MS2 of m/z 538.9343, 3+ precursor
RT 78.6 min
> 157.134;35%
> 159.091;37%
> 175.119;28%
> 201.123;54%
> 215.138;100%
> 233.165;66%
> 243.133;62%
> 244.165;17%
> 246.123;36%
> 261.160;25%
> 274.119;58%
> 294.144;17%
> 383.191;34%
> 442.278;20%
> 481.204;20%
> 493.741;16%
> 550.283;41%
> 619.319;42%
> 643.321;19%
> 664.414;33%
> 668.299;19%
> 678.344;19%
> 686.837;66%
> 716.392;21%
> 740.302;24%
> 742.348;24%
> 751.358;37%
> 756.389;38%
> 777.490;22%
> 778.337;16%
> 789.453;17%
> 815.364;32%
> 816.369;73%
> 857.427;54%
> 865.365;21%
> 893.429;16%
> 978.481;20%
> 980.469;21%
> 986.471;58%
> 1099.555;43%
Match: IESWLETHAMLER, 99%
Mods: none; Elemental formula: C71H111N19O22S; Calculated mass: 1613.7872 Da; Matched intensity: 54%; Observed mass: 1613.781 Da; Order not fixed by the main ion series: A9-E12
Interpreted peaks: {"159.091": "immonium W", "175.119": "y1", "215.138": "a2", "243.133": "b2", "246.123": "int(SW-CO)", "274.119": "int(SW)", "493.741": "y8++", "550.283": "y9++", "619.319": "y5", "643.321": "y10++", "686.837": "y11++", "742.348": "y12-H2O++", "751.358": "y12++", "756.389": "y6", "857.427": "y7", "986.471": "y8", "1099.555": "y9"}

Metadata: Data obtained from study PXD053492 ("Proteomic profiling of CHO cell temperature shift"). The biological source of the sample is Cricetulus griseus. Conditions of this sample: strain: CHO-K1 (monoclonal antibody producing); material: cells; medium: SFM-II; treatment: 37 °C (no shift). Peptides were generated by digestion with trypsin. Peptides were fragmented with HCD and the spectra were recorded on Orbitrap Eclipse.